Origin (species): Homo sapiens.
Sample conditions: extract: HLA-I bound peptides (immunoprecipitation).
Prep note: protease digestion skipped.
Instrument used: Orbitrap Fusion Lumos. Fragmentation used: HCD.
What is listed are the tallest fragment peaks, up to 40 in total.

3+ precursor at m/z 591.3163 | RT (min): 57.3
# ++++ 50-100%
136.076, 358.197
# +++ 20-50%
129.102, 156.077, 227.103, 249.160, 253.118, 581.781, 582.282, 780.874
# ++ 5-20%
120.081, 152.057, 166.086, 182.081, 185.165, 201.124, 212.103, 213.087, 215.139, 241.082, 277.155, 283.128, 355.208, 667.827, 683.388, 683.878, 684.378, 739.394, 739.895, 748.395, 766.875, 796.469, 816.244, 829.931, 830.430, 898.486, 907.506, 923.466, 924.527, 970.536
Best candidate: IYEGASNIQLNTIAKH
ID confidence: secure, 99%
Mods: none
Chemical formula: C78H126N22O25
Monoisotopic mass: 1770.9264 Da
Share of listed intensity explained: 41%
Cleavages seen: 8 of 15
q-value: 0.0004
Protein match: Short/branched chain specific acyl-CoA dehydrogenase, mitochondrial (ACADSB, P45954)
Position in protein: 412-427
Taxon: Homo sapiens
Precursor neutral mass: 1770.927 Da
Order not fixed by the main ion series: G4-I8, N11-I13, A14-K15
Peaks accounted for: 156.077 y(1); 355.208 y(3); 683.388 y(6); 796.469 y(7); 924.527 y(8); 683.878 y(13)++; 748.395 y(14)++; 829.931 y(15)++; 277.155 b(2); 907.506 y(8)-NH3; 739.394 y(14)-H2O++; 249.160 a(2); 136.076 immonium Y; 684.378 y(13)++ isotope; 739.895 y(14)-H2O++ isotope; 830.430 y(15)++ isotope